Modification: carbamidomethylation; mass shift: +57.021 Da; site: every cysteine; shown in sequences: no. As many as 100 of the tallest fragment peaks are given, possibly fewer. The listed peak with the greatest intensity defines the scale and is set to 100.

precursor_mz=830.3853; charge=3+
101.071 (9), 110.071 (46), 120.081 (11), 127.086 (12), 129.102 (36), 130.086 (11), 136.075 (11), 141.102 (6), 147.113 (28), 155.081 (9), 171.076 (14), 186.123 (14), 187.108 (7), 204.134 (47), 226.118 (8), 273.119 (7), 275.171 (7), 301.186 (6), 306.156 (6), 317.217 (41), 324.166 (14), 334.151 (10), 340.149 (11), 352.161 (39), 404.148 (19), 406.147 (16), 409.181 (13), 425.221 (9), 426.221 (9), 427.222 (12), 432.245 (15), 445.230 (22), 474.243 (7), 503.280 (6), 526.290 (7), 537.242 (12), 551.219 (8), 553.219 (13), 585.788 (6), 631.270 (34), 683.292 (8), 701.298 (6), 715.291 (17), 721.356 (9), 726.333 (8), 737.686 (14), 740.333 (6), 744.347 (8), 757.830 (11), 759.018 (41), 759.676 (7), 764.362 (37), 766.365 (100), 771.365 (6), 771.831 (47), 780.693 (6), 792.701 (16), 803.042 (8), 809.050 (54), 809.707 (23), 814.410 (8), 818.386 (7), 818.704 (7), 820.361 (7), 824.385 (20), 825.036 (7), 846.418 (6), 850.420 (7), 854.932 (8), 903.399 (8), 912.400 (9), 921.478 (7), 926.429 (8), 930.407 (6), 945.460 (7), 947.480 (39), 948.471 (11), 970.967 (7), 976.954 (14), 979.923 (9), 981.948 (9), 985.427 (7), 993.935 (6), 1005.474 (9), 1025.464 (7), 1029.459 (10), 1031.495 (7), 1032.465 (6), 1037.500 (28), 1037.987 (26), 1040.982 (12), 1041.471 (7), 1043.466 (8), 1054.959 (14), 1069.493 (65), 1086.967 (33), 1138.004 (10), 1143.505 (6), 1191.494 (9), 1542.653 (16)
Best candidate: [Acetyl]-ATHGQTCARPM[Oxidation]CIPPSYADLGK
Conf.: 99%
Mods: acetylation on the N-terminus and oxidation on M11; Formula: C104H165N31O34S3; Calculated mass: 2488.1297 Da; Precursor error: +1.7 ppm; Explained intensity: 58%; Backbone bonds with an ion: 17 of 21; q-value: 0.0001
Explained peaks:
m/z 147.113: y1
m/z 204.134: y2
m/z 317.217: y3
m/z 432.245: y4
m/z 503.280: y5
m/z 850.420: y8
m/z 947.480: y9
m/z 474.243: y9++
m/z 846.418: y15++
m/z 926.429: y16++
m/z 976.954: y17++
m/z 1040.982: y18++
m/z 1069.493: y19++
m/z 759.018: y20+++
m/z 792.701: y21+++
m/z 352.161: b3
m/z 409.181: b4
m/z 537.242: b5
m/z 1025.464: b9
m/z 715.291: b12++
m/z 1542.653: b13
m/z 771.831: b13++
m/z 820.361: b14++
m/z 912.400: b16++
m/z 993.935: b17++
m/z 1029.459: b18++
m/z 1086.967: b19++
m/z 1143.505: b20++
m/z 129.102: y1-H2O
m/z 130.086: y1-NH3
m/z 186.123: y2-H2O
m/z 814.410: y15-CH4SO++
m/z 1032.465: y18-NH3++
m/z 1037.500: y19-CH4SO++
m/z 334.151: b3-H2O
m/z 903.399: b16-H2O++
m/z 985.427: b17-NH3++
m/z 187.108: a2
m/z 324.166: a3
m/z 809.050: parent-CH4SO+++
m/z 824.385: parent-H2O+++
m/z 631.270: internal PPSYAD
m/z 101.071: immonium Q
m/z 110.071: immonium H
m/z 136.075: immonium Y

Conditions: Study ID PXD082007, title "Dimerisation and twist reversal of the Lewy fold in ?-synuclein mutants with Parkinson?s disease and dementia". Sample species: Homo sapiens. Conditions of this sample: material: brain; extract: sarkosyl-insoluble fraction; method: label-free LC-MS/MS, Q Exactive Plus. Proteolysis: trypsin. The data were collected using HCD fragmentation.